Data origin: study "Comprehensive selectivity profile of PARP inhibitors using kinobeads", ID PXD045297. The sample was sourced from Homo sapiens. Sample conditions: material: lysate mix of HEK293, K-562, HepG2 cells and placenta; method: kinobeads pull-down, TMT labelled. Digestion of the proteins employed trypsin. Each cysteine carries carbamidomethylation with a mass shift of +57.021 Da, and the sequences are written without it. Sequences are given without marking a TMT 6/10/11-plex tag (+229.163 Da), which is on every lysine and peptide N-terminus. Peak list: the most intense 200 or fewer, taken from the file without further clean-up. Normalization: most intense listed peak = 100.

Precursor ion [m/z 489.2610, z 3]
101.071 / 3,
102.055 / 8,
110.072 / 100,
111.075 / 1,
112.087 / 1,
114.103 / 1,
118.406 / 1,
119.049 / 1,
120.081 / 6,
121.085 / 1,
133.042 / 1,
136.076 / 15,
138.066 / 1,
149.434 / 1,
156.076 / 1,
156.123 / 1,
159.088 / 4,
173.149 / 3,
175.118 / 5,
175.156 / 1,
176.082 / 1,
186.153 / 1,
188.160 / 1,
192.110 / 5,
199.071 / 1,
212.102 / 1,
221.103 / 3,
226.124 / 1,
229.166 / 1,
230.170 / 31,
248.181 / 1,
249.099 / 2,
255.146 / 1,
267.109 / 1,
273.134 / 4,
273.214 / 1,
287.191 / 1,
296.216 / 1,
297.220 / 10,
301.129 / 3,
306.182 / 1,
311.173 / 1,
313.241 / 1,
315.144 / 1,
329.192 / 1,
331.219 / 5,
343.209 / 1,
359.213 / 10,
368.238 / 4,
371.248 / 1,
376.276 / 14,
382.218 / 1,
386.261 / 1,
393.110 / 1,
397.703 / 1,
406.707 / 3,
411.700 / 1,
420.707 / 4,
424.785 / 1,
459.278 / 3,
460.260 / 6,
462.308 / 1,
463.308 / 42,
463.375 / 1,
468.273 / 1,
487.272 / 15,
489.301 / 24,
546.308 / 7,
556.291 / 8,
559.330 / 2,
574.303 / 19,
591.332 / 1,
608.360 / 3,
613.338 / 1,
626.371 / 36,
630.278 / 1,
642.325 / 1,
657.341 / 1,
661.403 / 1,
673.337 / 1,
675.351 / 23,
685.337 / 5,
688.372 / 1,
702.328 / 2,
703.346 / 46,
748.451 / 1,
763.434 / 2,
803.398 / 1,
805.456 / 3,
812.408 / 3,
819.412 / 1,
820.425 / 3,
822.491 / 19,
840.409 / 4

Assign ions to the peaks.
imm. H at 110.072, b4 at 703.346, y2 at 463.308, y3 at 626.371, tag ion at 230.170, a4 at 675.351, b3 at 574.303, imm. Y at 136.076, b2 at 487.272, y1 at 376.276, b1 at 359.213, imm. E at 102.055, b3-H2O at 556.291, a3 at 546.308, b4-H2O at 685.337, a1 at 331.219, internal HY-CO at 273.134, b5 at 840.409, b5²⁺ at 420.707, internal HY at 301.129, imm. Q at 101.071, a2 at 459.278, a5 at 812.408, y3-H2O at 608.360, y4 at 763.434, internal EH-H2O at 249.099, internal EH at 267.109, y4²⁺ at 382.218, b5-H2O²⁺ at 411.700, imm. H+i at 111.075

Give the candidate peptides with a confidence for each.
EQSEHYSK [99%]

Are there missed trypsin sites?
It has none.

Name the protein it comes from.
Serine/threonine-protein kinase MRCK alpha (CDC42BPA, Q5VT25), residues 650 to 657.

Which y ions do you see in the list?
y1, y2, y3 and y4.